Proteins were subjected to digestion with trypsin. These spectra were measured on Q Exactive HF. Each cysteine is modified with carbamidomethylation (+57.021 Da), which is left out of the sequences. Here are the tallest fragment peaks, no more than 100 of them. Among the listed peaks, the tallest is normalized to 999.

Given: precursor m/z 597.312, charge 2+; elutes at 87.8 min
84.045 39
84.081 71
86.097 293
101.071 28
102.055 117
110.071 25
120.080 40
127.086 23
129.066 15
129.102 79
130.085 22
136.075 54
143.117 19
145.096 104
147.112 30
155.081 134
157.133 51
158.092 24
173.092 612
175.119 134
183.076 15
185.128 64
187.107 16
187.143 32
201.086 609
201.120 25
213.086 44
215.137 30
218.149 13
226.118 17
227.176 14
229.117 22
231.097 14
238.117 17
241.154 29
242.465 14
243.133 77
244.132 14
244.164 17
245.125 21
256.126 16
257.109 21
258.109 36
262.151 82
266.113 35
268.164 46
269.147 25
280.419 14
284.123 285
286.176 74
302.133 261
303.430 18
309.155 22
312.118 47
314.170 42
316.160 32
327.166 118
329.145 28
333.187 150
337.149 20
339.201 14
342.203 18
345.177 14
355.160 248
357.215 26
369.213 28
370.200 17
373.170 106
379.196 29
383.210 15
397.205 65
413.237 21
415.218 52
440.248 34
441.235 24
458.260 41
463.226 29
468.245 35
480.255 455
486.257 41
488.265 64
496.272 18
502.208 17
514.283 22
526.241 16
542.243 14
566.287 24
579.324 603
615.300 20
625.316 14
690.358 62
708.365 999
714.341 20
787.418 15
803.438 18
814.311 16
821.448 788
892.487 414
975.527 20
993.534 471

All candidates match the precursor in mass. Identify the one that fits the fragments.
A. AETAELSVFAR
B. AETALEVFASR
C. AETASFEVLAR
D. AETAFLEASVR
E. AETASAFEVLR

Answer: B
Matches among the b and y ions: 10 for A, 14 for B, 7 for C, 7 for D and 7 for E.

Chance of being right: 99%
Interpreted peaks:
84.05,imm. E-H2O
86.10,imm. L/I
102.06,imm. E
120.08,imm. F
157.13,internal AL-CO
158.09,y1-NH3
173.09,a2
175.12,y1
183.08,b2-H2O
185.13,internal AL
201.09,b2
213.09,internal ET-H2O
215.14,internal LE-CO
229.12,internal EV
231.10,internal ET
243.13,internal LE
245.13,y2-NH3
262.15,y2
268.16,internal TAL-H2O
284.12,b3-H2O
286.18,internal TAL
302.13,b3
314.17,internal ALE
316.16,y3-NH3
333.19,y3
342.20,internal LEV
345.18,a4
355.16,b4-H2O
373.17,b4
413.24,internal ALEV
415.22,internal ETAL
458.26,a5
463.23,y4-NH3
468.25,b5-H2O
480.26,y4
486.26,b5
488.27,y9-H2O^2+
579.32,y5
615.30,b6
690.36,y6-H2O
708.37,y6
803.44,y7-H2O
821.45,y7
892.49,y8
975.53,y9-H2O
993.53,y9